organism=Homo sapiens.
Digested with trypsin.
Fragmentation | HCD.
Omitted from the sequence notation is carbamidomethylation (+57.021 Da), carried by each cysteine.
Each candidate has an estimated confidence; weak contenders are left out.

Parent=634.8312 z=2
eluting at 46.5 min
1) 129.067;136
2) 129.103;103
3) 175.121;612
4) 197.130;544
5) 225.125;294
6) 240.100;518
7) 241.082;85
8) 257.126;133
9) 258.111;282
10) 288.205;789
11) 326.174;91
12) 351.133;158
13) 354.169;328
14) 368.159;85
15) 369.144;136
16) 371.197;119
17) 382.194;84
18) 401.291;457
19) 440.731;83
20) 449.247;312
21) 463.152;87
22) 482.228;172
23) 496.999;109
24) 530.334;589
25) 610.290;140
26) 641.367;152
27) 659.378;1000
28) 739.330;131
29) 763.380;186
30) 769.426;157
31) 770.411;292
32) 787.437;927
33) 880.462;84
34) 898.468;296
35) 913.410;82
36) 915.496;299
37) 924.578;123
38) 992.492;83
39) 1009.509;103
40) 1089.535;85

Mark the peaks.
{"175.121": "y1", "288.205": "y2", "401.291": "y3", "530.334": "y4", "659.378": "y5", "787.437": "y6", "915.496": "y7", "225.125": "b2", "354.169": "b3", "482.228": "b4", "610.290": "b5", "739.330": "b6", "641.367": "y5-H2O", "769.426": "y6-H2O", "770.411": "y6-NH3", "898.468": "y7-NH3", "449.247": "y7-H2O²⁺", "197.130": "a2", "326.174": "a3", "240.100": "internal-EQ-H2O", "257.126": "internal-QQ", "258.111": "internal-EQ", "371.197": "internal-LEQ"}

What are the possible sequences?
[Gln->pyro-Glu]-QLEQQEEILR
Posterior probability: 99%

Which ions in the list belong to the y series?
y1, y2, y3, y4, y5, y6 and y7.

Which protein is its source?
Endoplasmic reticulum lectin 1 (ERLEC1, Q96DZ1), residues 276 to 285.